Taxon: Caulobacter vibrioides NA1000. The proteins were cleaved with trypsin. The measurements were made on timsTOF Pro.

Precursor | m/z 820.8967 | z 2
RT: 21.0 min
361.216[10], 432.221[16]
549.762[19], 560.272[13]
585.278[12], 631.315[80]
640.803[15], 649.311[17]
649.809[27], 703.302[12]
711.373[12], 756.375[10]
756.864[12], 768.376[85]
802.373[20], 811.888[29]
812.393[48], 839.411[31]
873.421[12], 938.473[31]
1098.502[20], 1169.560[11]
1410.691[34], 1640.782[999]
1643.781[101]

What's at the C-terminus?
Residue: arginine (R).

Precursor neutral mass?
It is 1639.779 Da, since (m/z − 1.00728) × 2 gives that value.

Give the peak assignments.
432.221 [y4+], 549.762 [y10++], 560.272 [y5+], 585.278 [y11++], 631.315 [y6+], 640.803 [y12-NH3++], 649.311 [y12++], 649.809 [y12++ M+1], 703.302 [b6+], 756.375 [y14++], 768.376 [y7+], 802.373 [b7+], 811.888 [prec-H2O++], 812.393 [prec-NH3++], 839.411 [y8+], 873.421 [b8+], 938.473 [y9+], 1098.502 [y10+], 1169.560 [y11+], 1410.691 [y13+], 1640.782 [prec+]

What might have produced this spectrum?
ETLQAC(cam)VAHAQEAGR
How sure: 0.99